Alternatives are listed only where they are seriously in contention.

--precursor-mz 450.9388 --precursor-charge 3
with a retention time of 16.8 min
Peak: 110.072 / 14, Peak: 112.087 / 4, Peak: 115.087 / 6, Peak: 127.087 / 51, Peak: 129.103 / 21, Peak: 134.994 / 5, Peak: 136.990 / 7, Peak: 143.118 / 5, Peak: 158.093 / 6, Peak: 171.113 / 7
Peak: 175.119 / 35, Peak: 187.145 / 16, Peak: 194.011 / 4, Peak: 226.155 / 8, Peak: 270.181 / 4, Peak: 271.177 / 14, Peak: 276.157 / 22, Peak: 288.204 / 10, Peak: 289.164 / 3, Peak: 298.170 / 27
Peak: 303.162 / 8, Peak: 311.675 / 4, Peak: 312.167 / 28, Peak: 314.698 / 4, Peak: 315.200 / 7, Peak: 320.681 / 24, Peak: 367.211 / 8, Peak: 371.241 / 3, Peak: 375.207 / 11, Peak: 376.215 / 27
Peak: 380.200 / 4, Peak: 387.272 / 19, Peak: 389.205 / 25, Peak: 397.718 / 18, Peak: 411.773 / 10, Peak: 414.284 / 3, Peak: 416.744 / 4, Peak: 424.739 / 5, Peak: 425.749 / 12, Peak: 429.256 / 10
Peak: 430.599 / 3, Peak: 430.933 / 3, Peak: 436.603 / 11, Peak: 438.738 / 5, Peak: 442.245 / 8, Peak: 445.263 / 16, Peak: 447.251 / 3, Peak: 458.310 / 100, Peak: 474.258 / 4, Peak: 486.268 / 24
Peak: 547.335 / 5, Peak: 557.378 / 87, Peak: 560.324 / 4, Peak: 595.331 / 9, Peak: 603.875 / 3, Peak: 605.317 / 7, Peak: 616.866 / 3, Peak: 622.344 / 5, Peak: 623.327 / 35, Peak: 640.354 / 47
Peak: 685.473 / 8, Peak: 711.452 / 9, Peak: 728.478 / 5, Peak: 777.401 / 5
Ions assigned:
175.12: y1 +R
288.20: y2 +L
387.27: y3 +V
458.31: y4 +A
557.38: y5 +V
728.48: y6 +K[+43.0058]
371.24: b3 +TLR
486.27: b4 +D
623.33: b5 +H
312.17: b5^2+
397.72: b6^2+ +K[+43.0058]
447.25: b7^2+ +V
158.09: y1-NH3
271.18: y2-NH3
711.45: y6-NH3
560.32: y9-NH3^2+
616.87: y10-NH3^2+
605.32: b5-H2O
303.16: b5-H2O^2+
777.40: b6-NH3
389.21: b6-NH3^2+
438.74: b7-NH3^2+
474.26: b8-NH3^2+
187.15: a2
595.33: a5
445.26: parent-NH3^3+
143.12: int. VA-CO
171.11: int. VA
270.18: int. VAV
110.07: H immonium
112.09: R-NH3 immonium
Candidate peptides: {"TLRDHK[+43.0058]VAVLR": "highly likely, 90%"}
Mods: carbamylation on K6 | Monoisotopic mass: 1349.7892 Da | Cleavages seen: 8 of 10 | Protein's organism: Candidatus Nitrospira | Order taken from the database: T1-R3

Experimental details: Species sampled: Candidatus Nitrospira inopinata. Protease: trypsin. The spectra come from Q Exactive HF, and fragmentation was by HCD.